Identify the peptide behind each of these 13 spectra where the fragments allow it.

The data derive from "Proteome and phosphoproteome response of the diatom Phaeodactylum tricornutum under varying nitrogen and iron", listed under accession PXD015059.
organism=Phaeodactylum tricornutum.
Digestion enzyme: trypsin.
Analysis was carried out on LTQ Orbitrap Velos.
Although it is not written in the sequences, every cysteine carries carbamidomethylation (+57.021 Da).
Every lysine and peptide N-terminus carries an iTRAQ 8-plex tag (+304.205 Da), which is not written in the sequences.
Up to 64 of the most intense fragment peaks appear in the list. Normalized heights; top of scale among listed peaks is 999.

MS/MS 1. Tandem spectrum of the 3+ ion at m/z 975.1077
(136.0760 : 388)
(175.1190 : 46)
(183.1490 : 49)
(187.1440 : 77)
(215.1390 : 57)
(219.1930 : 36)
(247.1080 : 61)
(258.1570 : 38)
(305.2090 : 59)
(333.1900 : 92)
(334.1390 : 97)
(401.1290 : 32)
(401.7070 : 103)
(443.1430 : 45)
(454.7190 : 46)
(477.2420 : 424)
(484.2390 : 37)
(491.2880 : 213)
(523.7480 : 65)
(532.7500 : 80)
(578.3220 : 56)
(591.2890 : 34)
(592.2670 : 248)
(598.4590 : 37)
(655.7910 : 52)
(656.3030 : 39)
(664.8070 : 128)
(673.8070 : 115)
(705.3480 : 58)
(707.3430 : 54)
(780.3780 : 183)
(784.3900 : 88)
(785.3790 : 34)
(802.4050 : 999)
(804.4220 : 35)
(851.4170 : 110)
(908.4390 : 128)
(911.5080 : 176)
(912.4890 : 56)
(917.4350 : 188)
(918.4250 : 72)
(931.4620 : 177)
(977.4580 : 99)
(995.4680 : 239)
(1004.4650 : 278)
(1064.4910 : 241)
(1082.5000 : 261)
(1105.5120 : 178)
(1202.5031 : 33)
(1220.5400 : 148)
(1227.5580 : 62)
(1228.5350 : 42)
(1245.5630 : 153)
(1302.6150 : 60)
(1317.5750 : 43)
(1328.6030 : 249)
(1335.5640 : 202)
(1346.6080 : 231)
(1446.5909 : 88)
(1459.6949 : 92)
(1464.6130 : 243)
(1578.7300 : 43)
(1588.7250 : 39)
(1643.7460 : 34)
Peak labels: y8 (802.4050), y5 (477.2420), imm Y (136.0760), y10 (1004.4650), b8 (1082.5000), b10-18 (1328.6030), y6 (592.2670), y14 (1464.6130), b8-18 (1064.4910), b7 (995.4680), b10 (1346.6080), b1 (491.2880), y13 (1335.5640), y9 (917.4350), b4 (780.3780), y11 (1105.5120), b9 (1245.5630), y12 (1220.5400), b6 (908.4390), b5 (851.4170), y8(2+) (401.7070), b7-18 (977.4580), y3 (333.1900), b11 (1459.6949), y14-18 (1446.5909), y8-18 (784.3900), int(TI-28) (187.1440), b9-18 (1227.5580), cleaved tag (305.2090), y7 (705.3480), int(TI) (215.1390), b2 (578.3220), y1 (175.1190), y13-18 (1317.5750), b12 (1588.7250), y2-18 (258.1570), y8-17 (785.3790)
Call: WSSDAGSSYTIEN(+0.98)DTSDPIDGSGTR
Estimated probability: 0.90
Bonds covered: 21 of 24

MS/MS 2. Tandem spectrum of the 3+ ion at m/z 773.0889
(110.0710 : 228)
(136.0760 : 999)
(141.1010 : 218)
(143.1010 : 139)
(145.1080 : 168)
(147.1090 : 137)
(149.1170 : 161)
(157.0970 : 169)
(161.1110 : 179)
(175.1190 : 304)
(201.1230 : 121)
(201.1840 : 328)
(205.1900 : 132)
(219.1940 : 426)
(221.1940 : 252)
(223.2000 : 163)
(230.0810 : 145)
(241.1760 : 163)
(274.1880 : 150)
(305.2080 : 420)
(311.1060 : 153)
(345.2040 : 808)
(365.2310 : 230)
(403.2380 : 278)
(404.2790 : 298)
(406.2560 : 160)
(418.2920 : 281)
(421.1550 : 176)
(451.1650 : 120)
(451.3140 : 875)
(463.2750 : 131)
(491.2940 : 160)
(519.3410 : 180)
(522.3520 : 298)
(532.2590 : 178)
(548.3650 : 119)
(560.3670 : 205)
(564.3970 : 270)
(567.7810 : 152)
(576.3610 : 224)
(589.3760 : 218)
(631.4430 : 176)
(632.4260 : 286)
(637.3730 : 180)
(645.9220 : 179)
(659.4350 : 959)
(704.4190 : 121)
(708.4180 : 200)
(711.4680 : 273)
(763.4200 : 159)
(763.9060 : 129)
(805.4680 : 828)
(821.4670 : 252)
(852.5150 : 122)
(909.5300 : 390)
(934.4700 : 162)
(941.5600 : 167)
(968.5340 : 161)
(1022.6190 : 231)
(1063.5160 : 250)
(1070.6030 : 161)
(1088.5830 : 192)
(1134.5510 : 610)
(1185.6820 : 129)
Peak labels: y1 (451.3140), b8 (1134.5510), cleaved tag (305.2080), y3 (711.4680), y2 (564.3970), b7 (1063.5160), b3 (576.3610), y5 (941.5600), b6 (934.4700), y6 (1070.6030), y2-17(2+) (274.1880), b2 (463.2750), b4 (704.4190), a3 (548.3650)
Call: SAIQN(+0.98)DEAIETEFIK
Estimated probability: 0.95
Bonds covered: 11 of 14

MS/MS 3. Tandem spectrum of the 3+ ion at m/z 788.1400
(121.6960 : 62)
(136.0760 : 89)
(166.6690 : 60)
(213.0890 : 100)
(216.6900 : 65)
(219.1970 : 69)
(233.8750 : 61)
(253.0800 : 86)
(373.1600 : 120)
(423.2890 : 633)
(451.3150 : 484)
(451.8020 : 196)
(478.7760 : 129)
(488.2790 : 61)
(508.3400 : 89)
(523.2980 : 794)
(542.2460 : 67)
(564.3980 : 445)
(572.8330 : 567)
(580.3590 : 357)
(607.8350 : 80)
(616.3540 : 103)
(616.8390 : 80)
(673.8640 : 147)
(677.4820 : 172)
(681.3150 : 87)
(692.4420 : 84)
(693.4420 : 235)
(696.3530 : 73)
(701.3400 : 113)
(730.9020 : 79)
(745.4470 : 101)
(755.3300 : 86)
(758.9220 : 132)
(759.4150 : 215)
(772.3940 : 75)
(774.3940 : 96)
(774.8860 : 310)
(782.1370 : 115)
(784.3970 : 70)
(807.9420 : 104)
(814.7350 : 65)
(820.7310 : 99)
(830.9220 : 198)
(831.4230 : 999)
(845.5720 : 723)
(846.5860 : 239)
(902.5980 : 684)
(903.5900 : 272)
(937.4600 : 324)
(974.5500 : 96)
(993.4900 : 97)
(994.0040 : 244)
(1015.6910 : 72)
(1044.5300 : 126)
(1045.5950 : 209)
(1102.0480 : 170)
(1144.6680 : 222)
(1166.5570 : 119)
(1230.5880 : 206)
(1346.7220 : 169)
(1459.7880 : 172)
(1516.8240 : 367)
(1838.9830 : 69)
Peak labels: y5 (845.5720), y6 (902.5980), y5(2+) (423.2890), y1 (451.3150), y2 (564.3980), b12 (1516.8240), b8 (1144.6680), b7 (1045.5950), y6(2+) (451.8020), b11 (1459.7880), y3 (677.4820), b10 (1346.7220), precursor-17(3+) (782.1370), b4 (745.4470), b6 (974.5500), y7(2+) (508.3400), y7 (1015.6910)
Call: AQQLTQAVSDLGPAIIK picked at isotope +1
Estimated probability: 0.99
Bonds covered: 10 of 16

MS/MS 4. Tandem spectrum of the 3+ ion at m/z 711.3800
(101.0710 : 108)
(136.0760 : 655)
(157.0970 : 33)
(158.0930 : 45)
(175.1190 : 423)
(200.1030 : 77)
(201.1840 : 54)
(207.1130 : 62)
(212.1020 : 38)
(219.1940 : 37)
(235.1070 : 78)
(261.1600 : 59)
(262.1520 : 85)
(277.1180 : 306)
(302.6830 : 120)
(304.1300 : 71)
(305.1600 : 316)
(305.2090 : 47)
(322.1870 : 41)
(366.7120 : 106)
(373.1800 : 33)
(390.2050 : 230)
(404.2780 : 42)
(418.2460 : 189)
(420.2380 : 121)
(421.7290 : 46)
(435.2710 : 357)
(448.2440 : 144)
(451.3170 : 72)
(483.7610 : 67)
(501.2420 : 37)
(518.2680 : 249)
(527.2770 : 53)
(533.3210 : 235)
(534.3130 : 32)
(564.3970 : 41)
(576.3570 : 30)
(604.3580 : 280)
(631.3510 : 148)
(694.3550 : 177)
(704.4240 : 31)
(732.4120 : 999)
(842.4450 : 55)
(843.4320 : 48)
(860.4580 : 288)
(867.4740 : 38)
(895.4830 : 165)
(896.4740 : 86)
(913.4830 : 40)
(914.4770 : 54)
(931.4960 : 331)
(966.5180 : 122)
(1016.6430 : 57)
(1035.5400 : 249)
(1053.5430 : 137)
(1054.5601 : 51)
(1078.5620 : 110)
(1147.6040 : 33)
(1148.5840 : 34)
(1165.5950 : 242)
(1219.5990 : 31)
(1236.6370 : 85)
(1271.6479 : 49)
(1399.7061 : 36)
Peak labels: b4 (732.4120), imm Y (136.0760), y1 (175.1190), y8 (931.4960), y7 (860.4580), b3 (604.3580), y4 (518.2680), b7-18 (1035.5400), y10 (1165.5950), b2 (533.3210), y3 (390.2050), b5 (895.4830), y5 (631.3510), b7 (1053.5430), b6 (966.5180), b1 (420.2380), y9 (1078.5620), imm Q (101.0710), y2 (262.1520), y11 (1236.6370), int(YA) (235.1070), int(AQ) (200.1030), int(YA-28) (207.1130), y7-18 (842.4450), y8-17 (914.4770), b9 (1271.6479), y7-17 (843.4320), y7-18(2+) (421.7290), y1-17 (158.0930), y8-18 (913.4830), y4-17 (501.2420), b10 (1399.7061), y10-17 (1148.5840), y3-17 (373.1800), a4 (704.4240), y11-17 (1219.5990), a3 (576.3570)
Call: DLAQYASFAQTLQQSR picked at isotope +1
Estimated probability: 0.99
Bonds covered: 15 of 15

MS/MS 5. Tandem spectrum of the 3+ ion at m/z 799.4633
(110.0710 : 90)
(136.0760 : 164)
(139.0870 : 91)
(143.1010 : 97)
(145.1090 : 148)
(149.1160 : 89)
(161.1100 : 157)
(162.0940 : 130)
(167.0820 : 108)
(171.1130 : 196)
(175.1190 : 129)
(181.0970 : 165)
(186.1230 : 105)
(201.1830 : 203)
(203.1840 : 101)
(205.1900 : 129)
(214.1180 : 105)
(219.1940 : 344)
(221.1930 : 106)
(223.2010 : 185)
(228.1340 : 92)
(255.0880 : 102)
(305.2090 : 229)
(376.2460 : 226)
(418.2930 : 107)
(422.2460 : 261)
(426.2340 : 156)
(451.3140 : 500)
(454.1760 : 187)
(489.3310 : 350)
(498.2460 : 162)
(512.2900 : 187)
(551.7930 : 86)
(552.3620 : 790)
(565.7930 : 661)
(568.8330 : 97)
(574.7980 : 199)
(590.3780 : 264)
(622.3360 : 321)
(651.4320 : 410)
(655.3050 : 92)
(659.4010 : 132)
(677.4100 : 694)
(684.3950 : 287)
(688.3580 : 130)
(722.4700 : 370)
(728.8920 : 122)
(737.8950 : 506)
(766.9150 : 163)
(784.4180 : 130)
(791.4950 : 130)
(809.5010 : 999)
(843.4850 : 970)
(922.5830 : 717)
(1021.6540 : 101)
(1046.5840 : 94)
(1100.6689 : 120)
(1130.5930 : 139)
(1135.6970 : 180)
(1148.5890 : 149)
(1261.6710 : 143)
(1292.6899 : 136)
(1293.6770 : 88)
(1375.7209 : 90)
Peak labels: y5 (809.5010), y2 (552.3620), y6 (922.5830), b4 (677.4100), y1 (451.3140), y3 (651.4320), y4 (722.4700), b2 (489.3310), b3 (590.3780), cleaved tag (305.2090), b1 (376.2460), int(AV) (171.1130), y8 (1135.6970), int(PTLN) (426.2340), b8 (1148.5890), b9 (1261.6710), b4-18 (659.4010), y5-18 (791.4950), int(NV) (214.1180), int(NV-28) (186.1230), y7 (1021.6540), int(LN) (228.1340), b10 (1375.7209)
Call: AITSP(+15.99)CPTLNVISAVTK
Estimated probability: 0.35
Could also be: AITSPCP(+15.99)TLNVISAVTK (0.35)
Localization is not certain.

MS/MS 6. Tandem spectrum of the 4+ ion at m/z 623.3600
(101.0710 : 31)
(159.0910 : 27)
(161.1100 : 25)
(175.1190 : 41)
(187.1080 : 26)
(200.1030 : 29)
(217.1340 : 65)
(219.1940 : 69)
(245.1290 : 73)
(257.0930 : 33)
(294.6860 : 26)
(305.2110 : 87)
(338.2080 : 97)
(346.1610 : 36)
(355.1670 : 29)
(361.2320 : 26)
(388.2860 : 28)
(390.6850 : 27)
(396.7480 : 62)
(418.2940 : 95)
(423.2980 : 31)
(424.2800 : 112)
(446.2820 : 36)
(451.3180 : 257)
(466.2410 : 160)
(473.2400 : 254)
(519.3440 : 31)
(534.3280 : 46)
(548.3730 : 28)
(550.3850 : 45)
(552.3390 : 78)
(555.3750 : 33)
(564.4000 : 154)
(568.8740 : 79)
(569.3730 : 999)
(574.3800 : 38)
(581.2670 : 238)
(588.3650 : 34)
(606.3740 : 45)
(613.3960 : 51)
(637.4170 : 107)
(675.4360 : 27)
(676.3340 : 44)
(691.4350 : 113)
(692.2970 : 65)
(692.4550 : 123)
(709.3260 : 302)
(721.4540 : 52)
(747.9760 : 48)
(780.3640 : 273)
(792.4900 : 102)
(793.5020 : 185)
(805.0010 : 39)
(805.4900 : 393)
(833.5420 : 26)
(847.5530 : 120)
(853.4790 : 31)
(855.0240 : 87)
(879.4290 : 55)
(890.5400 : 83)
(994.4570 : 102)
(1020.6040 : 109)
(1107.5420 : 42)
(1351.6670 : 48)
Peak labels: b5(2+) (569.3730), b9(2+) (805.4900), y6 (709.3260), y7 (780.3640), int(PFLD) (473.2400), y5 (581.2670), y4 (466.2410), b7(2+) (691.4350), y9 (994.4570), b1 (418.2940), cleaved tag (305.2110), b10(2+) (855.0240), b11(2+) (890.5400), int(PF) (245.1290), y6-17 (692.2970), int(PF-28) (217.1340), y8 (879.4290), b8(2+) (747.9760), y12 (1351.6670), b3 (606.3740), y12(2+) (676.3340), y10 (1107.5420), y1 (175.1190), y6-18(2+) (346.1610), b3-18 (588.3650), imm Q (101.0710), b2 (519.3440), int(AQ) (200.1030), y6(2+) (355.1670), y7(2+) (390.6850), int(SV) (187.1080)
Call: LTSVKPFLDVAQDGSFR picked at isotope +2
Estimated probability: 0.99
Bonds covered: 12 of 16

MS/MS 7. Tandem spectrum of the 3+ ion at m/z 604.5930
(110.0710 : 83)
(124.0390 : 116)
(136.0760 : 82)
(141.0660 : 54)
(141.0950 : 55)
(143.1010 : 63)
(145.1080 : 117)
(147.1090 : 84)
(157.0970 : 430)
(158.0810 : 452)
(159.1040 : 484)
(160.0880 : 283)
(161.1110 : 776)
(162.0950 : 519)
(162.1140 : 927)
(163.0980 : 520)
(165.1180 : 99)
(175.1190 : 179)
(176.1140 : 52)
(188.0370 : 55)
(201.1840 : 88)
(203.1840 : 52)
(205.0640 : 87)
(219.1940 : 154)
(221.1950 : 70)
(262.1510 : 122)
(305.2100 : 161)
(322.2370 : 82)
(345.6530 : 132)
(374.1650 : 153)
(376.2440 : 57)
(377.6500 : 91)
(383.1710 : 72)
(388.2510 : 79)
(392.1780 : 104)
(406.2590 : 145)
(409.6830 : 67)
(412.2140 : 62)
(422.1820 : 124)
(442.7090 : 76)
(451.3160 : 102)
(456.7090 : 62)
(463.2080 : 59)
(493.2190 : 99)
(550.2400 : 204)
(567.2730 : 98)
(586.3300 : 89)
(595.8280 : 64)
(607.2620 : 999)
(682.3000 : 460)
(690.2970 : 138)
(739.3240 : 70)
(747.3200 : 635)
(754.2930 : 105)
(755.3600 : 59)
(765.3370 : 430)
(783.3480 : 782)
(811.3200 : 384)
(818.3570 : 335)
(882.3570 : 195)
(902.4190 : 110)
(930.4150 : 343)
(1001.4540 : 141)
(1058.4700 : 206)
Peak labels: y6 (607.2620), y8-64 (747.3200), y8 (811.3200), y9-64 (818.3570), y5 (550.2400), y9 (882.3570), y1 (175.1190), cleaved tag (305.2100), b1 (406.2590), y7-64 (690.2970), y7-64(2+) (345.6530), y3 (422.1820), y2 (262.1510), y7 (754.2930), y4 (493.2190), y7(2+) (377.6500)
Call: TCDTFAGM(+15.99)GGACSR picked at isotope +1
Estimated probability: 0.99
Bonds covered: 10 of 13

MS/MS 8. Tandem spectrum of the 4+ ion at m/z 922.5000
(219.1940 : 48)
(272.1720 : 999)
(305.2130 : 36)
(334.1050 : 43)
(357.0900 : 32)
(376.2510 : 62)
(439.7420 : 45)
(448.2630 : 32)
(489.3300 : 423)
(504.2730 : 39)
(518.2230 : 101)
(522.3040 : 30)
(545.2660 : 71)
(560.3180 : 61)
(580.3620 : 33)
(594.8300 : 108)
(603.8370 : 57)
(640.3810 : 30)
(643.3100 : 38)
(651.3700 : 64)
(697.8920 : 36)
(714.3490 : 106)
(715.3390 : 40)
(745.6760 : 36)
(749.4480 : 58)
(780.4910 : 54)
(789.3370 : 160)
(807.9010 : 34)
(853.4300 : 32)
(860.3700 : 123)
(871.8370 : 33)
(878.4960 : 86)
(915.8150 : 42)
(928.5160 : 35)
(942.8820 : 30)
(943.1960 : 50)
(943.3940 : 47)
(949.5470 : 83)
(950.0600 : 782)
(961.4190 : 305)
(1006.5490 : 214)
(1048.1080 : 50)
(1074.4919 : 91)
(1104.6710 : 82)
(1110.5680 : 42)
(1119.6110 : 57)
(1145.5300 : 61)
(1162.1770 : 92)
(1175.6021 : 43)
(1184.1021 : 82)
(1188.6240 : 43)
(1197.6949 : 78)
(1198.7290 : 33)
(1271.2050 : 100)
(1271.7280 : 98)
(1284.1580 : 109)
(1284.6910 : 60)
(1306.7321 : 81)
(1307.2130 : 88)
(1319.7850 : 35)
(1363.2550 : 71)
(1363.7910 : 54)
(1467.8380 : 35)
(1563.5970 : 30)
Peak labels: y2 (272.1720), b11(2+) (950.0600), b2 (489.3300), y9 (961.4190), b6 (1006.5490), y7 (789.3370), y8 (860.3700), y21(2+) (1284.1580), int(PYEQ) (518.2230), b17(2+) (1271.2050), b15(2+) (1162.1770), y10 (1074.4919), b5 (878.4960), y19(2+) (1184.1021), b14(2+) (1104.6710), b18(2+) (1306.7321), b16(2+) (1197.6949), y5 (545.2660), b19(2+) (1363.2550), b1 (376.2510), y11 (1145.5300), b4 (749.4480), int(SLFK) (780.4910), b13(2+) (1048.1080), y9-18 (943.3940), y19-17(2+) (1175.6021), int(DAM(+15.99)) (334.1050), y18(2+) (1110.5680), int(PVLDAM(+15.99)) (643.3100), cleaved tag (305.2130)
Call: AIPYEQISLFKPVLDAM(+15.99)ALTADEGTDPR picked at isotope +1
Estimated probability: 0.99
Bonds covered: 20 of 27

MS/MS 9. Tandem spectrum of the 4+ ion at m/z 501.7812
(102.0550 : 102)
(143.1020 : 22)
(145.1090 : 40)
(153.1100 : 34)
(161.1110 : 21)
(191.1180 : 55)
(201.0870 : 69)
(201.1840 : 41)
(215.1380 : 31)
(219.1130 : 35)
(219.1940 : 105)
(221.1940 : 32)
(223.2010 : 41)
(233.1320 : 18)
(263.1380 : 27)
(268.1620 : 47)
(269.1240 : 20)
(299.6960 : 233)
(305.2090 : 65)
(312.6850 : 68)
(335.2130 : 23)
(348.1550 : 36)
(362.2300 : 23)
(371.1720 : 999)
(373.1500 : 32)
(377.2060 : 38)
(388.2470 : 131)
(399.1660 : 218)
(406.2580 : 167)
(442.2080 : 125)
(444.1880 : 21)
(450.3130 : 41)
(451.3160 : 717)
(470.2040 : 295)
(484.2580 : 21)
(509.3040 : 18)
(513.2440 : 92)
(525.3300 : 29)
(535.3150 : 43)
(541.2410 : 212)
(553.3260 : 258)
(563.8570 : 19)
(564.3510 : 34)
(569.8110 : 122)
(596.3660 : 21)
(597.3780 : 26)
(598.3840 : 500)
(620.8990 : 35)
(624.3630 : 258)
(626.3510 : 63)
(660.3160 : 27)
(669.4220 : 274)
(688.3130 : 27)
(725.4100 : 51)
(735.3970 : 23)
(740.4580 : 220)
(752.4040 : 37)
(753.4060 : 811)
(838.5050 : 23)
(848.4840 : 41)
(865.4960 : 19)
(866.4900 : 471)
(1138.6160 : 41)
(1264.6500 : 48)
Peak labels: b4 (753.4060), y1 (451.3160), y2 (598.3840), b5 (866.4900), int(PN(-17.03)GFA) (470.2040), y3 (669.4220), b2 (553.3260), b3 (624.3630), y2(2+) (299.6960), y4 (740.4580), int(PN(-17.03)GF) (399.1660), int(PN(-17.03)GFAA) (541.2410), b1 (406.2580), y8(2+) (569.8110), imm E (102.0550), int(AE) (201.0870), cleaved tag (305.2090), y9(2+) (626.3510), int(FA-28) (191.1180), a4 (725.4100), b9 (1264.6500), b2-18 (535.3150), b5-18 (848.4840), y8 (1138.6160), int(FAE) (348.1550), int(FA) (219.1130), int(N(-17.03)GFA) (373.1500), a2 (525.3300), b4-18 (735.3970), y3(2+) (335.2130), a3 (596.3660)
Call: TFAEIPN(-17.03)GFAAFK
Estimated probability: 0.70

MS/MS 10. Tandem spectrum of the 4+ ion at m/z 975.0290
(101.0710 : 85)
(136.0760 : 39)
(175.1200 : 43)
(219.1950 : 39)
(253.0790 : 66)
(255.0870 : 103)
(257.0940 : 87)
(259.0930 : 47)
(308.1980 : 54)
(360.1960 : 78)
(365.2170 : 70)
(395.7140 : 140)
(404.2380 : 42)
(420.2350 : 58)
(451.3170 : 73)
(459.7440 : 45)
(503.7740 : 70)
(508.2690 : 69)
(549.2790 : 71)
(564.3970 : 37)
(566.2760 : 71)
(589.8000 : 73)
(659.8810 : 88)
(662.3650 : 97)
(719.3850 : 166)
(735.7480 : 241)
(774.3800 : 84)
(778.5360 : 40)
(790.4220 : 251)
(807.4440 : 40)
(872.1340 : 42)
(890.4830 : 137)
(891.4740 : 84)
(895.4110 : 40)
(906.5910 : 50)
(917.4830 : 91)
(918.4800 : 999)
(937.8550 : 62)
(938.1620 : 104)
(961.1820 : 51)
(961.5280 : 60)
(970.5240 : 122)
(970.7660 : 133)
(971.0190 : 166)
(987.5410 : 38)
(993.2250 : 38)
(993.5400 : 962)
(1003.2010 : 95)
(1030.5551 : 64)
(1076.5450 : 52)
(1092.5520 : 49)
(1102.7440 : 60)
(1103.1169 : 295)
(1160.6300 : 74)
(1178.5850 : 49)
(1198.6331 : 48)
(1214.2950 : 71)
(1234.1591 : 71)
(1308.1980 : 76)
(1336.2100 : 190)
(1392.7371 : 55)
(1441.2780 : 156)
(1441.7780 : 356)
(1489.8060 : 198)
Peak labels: b6 (918.4800), y24(3+) (993.5400), y23(2+) 13C (1441.7780), y17(2+) (1103.1169), b5 (790.4220), y17(3+) (735.7480), y24(2+) (1489.8060), y21(2+) (1336.2100), b4 (719.3850), y23(2+) (1441.2780), y6-17(2+) (395.7140), a6 (890.4830), precursor-17(4+) (970.5240), b3 (662.3650), imm Q (101.0710), y18(2+) (1160.6300), y10(2+) (589.8000), b2 (549.2790), y19(2+) (1234.1591), y8(2+) (503.7740), int(PPLG) (365.2170), b1 (420.2350), y22(2+) (1392.7371), int(PPL) (308.1980), y23(3+) (961.1820), y10 (1178.5850), y1 (175.1200), y20(3+) (872.1340), y6 (807.4440)
Call: DELGAQPPLGFFDPLGLVKDGDQATFDRLR picked at isotope +1
Estimated probability: 0.99
Bonds covered: 17 of 29

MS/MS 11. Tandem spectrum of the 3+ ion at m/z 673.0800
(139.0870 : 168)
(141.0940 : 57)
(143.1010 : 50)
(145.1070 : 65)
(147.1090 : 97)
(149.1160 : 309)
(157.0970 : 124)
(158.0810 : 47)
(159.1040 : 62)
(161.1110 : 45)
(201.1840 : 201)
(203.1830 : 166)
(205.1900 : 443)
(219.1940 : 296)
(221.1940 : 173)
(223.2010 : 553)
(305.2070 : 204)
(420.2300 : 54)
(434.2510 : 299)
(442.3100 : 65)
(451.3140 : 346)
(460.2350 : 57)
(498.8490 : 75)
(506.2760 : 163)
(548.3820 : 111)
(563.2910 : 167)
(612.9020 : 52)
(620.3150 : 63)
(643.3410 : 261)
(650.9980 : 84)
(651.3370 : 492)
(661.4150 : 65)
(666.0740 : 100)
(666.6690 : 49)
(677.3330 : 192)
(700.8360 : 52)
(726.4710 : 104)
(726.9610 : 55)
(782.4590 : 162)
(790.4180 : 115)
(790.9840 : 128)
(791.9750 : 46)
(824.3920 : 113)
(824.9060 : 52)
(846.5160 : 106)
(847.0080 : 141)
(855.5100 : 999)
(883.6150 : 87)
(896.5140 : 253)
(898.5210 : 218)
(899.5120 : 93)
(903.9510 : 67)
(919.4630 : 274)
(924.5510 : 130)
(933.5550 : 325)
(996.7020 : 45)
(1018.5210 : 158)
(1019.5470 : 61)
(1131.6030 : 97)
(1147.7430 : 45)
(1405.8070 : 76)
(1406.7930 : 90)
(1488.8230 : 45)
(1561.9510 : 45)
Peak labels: y1 (451.3140), b1 (434.2510), b6 (919.4630), cleaved tag (305.2070), b4 (677.3330), b2 (563.2910), b9(2+) (782.4590), b7 (1018.5210), y9(2+) (790.9840), b5 (790.4180), y4(2+) (548.3820), y8(2+) (726.4710), precursor-18(3+) (666.0740), b8 (1131.6030), y2 (883.6150), y3(2+) (498.8490), y2(2+) (442.3100), b3 (620.3150), y5(2+) (612.9020), y3 (996.7020)
Call: EEGGLEVIKK picked at isotope +3
Estimated probability: 0.99
Bonds covered: 9 of 9

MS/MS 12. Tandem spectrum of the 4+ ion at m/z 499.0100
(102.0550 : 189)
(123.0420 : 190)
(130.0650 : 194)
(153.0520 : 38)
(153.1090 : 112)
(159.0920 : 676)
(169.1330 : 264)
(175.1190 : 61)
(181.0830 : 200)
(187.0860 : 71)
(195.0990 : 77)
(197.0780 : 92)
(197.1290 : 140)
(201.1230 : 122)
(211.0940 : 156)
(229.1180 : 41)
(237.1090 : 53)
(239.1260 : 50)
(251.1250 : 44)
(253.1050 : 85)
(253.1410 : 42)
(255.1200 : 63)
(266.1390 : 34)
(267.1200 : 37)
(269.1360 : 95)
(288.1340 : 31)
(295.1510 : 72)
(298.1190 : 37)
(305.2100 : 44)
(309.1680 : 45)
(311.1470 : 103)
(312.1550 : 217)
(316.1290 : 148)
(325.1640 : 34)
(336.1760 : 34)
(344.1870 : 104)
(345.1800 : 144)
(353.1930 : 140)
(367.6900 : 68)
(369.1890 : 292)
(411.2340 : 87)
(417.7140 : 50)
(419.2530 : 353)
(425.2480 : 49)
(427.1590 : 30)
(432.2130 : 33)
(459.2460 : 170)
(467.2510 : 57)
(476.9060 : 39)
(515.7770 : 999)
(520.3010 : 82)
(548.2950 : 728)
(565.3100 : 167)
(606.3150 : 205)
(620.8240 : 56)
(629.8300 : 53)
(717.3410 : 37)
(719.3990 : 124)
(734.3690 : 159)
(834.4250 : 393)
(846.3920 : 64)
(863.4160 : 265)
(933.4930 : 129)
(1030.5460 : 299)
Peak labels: y8(2+) (515.7770), b2 (548.2950), imm W (159.0920), y6 (834.4250), b1 (419.2530), y8 (1030.5460), b4 (863.4160), int(VP-28) (169.1330), int(PVD) (312.1550), y4 (606.3150), imm E (102.0550), y3 (459.2460), y9(2+) (565.3100), int(EW) (316.1290), int(VP) (197.1290), y7 (933.4930), y5 (719.3990), int(EV-28) (201.1230), y8(3+) (344.1870), a2 (520.3010), y2-17 (295.1510), b4-17 (846.3920), y1 (175.1190), y7(2+) (467.2510), y10-18(2+) (620.8240), y10(2+) (629.8300), y6(2+) (417.7140), cleaved tag (305.2100), int(EV) (229.1180), int(EW-18) (298.1190), int(EW-28) (288.1340)
Call: NEWEVPVDLFFHR picked at isotope +1
Estimated probability: 0.99
Bonds covered: 11 of 12

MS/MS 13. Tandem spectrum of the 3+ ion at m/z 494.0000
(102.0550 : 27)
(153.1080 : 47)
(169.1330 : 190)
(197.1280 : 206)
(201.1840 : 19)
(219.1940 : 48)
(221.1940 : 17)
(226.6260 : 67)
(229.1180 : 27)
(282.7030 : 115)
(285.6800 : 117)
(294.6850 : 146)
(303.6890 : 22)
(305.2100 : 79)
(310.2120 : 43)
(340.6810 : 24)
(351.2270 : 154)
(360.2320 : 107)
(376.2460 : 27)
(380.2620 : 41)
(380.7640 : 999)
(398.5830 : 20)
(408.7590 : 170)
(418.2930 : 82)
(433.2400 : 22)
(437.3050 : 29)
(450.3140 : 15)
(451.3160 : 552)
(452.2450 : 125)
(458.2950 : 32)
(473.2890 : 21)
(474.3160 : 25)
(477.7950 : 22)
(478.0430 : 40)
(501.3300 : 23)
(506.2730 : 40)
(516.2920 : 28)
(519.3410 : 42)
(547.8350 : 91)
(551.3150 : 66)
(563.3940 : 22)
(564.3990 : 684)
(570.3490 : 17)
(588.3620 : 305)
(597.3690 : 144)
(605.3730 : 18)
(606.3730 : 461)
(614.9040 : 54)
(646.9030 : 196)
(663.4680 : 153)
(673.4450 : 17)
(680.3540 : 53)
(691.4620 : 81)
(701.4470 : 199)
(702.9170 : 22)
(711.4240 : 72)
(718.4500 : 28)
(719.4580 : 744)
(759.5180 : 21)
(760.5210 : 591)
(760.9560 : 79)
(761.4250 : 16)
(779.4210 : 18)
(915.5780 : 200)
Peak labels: y4(2+) (380.7640), b4 (719.4580), y2 (564.3990), y4 (760.5210), y1 (451.3160), b3 (606.3730), b3-18 (588.3620), int(PV) (197.1280), b6 (915.5780), b4-18 (701.4470), int(PV-28) (169.1330), y3 (663.4680), y2(2+) (282.7030), b1 (418.2930), a4 (691.4620), cleaved tag (305.2100), int(LPV) (310.2120), b2 (519.3410), y5(2+) (437.3050), b2-18 (501.3300)
Call: LTSLPVIK picked at isotope +1
Estimated probability: 0.99
Bonds covered: 7 of 7